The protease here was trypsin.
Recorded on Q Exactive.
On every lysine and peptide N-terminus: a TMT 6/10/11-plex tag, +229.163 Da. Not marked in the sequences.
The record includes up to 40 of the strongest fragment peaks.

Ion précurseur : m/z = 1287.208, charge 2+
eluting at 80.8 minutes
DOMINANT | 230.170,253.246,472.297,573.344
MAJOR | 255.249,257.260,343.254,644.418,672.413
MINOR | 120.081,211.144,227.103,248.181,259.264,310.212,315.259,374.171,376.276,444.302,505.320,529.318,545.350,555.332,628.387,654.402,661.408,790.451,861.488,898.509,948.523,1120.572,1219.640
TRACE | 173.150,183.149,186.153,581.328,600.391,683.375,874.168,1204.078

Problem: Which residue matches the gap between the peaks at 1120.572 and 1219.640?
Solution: The spacing of 99.068 matches valine (V), whose residue mass is 99.068.

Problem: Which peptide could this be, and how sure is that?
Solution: IETVPEFPLVVGDSAEGVEK
Confidence in the match: 0.99

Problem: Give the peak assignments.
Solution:
376.28,y1
505.32,y2
661.41,y4
790.45,y5
861.49,y6
948.52,y7
1120.57,y9
1219.64,y10
343.25,b1
472.30,b2
573.34,b3
672.41,b4
898.51,b6
555.33,b3-H2O
654.40,b4-H2O
315.26,a1
444.30,a2
545.35,a3
644.42,a4
183.15,internal PL-CO
211.14,internal PL
227.10,internal PE
310.21,internal PLV
374.17,internal PEF
581.33,internal PLVVGD
683.38,internal PEFPLV
120.08,imm. F
230.17,tag ion